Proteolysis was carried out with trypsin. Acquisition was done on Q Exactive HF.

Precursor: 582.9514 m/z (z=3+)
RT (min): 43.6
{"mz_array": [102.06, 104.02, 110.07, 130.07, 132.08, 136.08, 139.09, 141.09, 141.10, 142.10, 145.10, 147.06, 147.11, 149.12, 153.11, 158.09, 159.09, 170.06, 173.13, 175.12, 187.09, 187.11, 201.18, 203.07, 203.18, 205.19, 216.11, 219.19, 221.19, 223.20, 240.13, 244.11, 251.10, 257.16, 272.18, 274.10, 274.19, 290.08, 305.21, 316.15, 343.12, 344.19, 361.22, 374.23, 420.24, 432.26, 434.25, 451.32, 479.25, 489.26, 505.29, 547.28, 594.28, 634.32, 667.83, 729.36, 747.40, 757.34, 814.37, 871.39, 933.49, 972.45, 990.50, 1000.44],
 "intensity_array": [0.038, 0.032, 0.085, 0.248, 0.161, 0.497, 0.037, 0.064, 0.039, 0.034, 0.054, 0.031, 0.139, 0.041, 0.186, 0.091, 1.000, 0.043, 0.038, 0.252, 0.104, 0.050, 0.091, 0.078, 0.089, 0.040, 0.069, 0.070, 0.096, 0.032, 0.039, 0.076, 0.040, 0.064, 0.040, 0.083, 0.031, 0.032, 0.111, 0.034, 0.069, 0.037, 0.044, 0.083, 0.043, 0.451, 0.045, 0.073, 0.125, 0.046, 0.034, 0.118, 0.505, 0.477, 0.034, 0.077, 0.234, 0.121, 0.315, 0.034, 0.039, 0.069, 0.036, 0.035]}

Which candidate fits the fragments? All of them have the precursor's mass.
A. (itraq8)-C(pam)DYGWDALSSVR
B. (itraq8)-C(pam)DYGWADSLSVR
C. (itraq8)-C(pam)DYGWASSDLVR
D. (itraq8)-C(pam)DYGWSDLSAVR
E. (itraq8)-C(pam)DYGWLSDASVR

(itraq8)-C(pam)DYGWLSDASVR, listed as E. Matched b and y ions stand at 11 for A, 11 for B, 10 for C, 11 for D and 14 for E.

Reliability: 90%
Peak labels: 136.08 imm(Y) | 158.09 y1-NH3 | 159.09 imm(W) | 175.12 y1 | 187.11 int. SV | 203.07 int. SD | 216.11 int. GW-CO | 244.11 int. GW | 257.16 y2-NH3 | 274.10 int. SDA | 274.19 y2 | 316.15 int. LSD | 344.19 y3-NH3 | 361.22 y3 | 432.26 y4 | 479.25 b1 | 547.28 y5 | 594.28 b2 | 634.32 y6 | 729.36 a3 | 747.40 y7 | 757.34 b3 | 814.37 b4 | 933.49 y8 | 972.45 a5 | 990.50 y9 | 1000.44 b5